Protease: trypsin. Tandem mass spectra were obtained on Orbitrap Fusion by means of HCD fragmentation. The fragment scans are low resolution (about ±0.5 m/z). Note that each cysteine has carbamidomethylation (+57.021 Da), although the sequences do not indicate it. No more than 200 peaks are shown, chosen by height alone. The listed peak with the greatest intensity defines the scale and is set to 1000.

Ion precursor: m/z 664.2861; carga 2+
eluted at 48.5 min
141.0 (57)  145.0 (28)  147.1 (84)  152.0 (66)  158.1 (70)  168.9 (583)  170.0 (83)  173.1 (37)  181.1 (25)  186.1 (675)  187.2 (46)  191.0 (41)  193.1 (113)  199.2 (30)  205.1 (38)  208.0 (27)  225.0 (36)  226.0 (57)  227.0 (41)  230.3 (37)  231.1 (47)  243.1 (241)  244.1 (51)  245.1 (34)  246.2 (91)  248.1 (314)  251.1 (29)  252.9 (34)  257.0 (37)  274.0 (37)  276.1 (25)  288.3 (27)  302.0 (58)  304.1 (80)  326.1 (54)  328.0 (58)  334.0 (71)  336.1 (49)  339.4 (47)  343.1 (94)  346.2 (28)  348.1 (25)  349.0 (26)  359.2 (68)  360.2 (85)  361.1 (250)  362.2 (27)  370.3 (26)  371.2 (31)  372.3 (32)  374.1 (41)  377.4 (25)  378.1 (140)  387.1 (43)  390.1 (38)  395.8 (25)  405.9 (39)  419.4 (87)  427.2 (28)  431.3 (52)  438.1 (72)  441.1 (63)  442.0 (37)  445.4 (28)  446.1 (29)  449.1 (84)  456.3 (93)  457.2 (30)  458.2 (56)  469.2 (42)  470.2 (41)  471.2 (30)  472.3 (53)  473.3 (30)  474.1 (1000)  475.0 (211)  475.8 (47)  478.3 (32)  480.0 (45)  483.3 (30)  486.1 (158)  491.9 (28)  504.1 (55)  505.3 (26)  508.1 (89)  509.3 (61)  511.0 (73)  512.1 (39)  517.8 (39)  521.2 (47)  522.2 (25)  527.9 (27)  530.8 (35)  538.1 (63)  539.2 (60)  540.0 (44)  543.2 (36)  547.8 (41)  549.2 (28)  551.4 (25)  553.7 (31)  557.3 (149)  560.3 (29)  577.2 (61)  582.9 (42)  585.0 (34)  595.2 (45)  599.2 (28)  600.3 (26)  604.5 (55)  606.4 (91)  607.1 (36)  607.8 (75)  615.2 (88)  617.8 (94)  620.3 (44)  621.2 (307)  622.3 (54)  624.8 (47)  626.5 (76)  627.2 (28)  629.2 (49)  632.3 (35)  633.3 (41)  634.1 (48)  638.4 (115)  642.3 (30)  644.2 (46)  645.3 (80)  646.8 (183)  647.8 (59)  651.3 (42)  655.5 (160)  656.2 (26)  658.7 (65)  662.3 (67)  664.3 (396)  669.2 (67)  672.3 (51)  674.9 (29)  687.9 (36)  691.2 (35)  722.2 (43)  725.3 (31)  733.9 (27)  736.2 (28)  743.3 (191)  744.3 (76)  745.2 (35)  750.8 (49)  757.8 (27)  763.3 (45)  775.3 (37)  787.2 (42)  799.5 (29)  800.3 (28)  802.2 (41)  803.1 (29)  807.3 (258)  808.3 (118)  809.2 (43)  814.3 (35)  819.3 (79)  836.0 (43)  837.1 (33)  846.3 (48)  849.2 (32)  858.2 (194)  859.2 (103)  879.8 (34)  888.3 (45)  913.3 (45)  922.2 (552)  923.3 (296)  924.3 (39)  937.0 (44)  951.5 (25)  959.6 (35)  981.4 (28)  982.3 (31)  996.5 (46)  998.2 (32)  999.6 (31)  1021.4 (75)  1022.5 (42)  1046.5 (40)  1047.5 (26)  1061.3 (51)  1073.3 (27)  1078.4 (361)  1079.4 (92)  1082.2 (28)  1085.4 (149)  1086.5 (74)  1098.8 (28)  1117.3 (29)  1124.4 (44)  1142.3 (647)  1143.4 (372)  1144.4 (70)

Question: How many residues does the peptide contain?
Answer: 11 amino acid residues.

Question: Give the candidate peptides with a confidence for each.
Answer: GQGYDWM[Oxidation]PETK
Chance of being right: 99%
Runners-up: n/a

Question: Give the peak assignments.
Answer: y1 (147.1); a2 (158.1); b2-NH3 (168.9); b2 (186.1); b3-H2O (225.0); b3-NH3 (226.0); b3 (243.1); y2 (248.1); a4 (378.1); y4 (474.1); y4 iso1 (475.0); b5-NH3 (504.1); b5-NH3 iso1 (505.3); y5 (621.2); y5 iso1 (622.3); parent-H2O²⁺ (655.5); y6 (807.3); y6 iso1 (808.3); y7 (922.2); y7 iso1 (923.3); y8 (1085.4); y8 iso1 (1086.5); y9-H2O (1124.4); y9 (1142.3); y9 iso1 (1143.4)

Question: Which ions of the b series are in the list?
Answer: b2 and b3.

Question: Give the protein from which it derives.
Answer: Copper amine oxidase domain protein (HMPREF0389_01546, D6GTV7), residues 651 to 661.

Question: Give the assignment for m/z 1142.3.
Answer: The ion at m/z 1142.3 is y9, corresponding to the last 9 residues (GYDWMPETK), charge 1+.

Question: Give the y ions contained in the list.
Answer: y1, y2, y4, y5, y6, y7, y8 and y9.